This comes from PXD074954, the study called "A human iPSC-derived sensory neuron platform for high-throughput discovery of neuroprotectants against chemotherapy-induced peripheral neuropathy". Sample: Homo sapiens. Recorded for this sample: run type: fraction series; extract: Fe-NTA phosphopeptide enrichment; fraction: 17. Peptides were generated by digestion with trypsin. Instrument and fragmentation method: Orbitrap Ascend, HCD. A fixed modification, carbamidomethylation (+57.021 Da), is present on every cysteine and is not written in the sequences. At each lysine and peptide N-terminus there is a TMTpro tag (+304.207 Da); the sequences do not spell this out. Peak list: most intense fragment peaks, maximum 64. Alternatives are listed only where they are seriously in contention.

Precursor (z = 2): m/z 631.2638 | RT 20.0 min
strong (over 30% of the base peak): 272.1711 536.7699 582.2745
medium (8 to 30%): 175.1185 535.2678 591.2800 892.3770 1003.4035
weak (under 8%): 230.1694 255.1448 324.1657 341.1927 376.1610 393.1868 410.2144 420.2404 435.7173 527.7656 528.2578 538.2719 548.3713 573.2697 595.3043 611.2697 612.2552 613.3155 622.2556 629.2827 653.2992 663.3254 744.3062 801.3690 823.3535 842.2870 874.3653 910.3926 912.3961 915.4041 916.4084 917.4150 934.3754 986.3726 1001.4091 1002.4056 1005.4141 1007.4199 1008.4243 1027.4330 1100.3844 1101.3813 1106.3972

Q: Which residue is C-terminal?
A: Arginine, symbol R.

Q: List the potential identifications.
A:
#1 DDQCS[+79.9663]PR, 99%

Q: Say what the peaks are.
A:
175.1185  y1
272.1711  y2
842.2870  y6
420.2404  b1
535.2678  b2
663.3254  b3
823.3535  b4
255.1448  y2-NH3
341.1927  y3-H3PO4
629.2827  y5-H3PO4
744.3062  y6-H3PO4
892.3770  b5-H3PO4
582.2745  p-H3PO4(2+)
622.2556  p-H2O(2+)

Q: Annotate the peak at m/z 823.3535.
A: The annotation at m/z 823.3535 is b4, which stands for the first 4 residues (DDQC), charge 1+.

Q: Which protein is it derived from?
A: Isoform 2 of Lung adenoma susceptibility protein 2 (LAS2, Q8IYD9-2), residues 285 to 291.

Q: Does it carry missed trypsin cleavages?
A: No.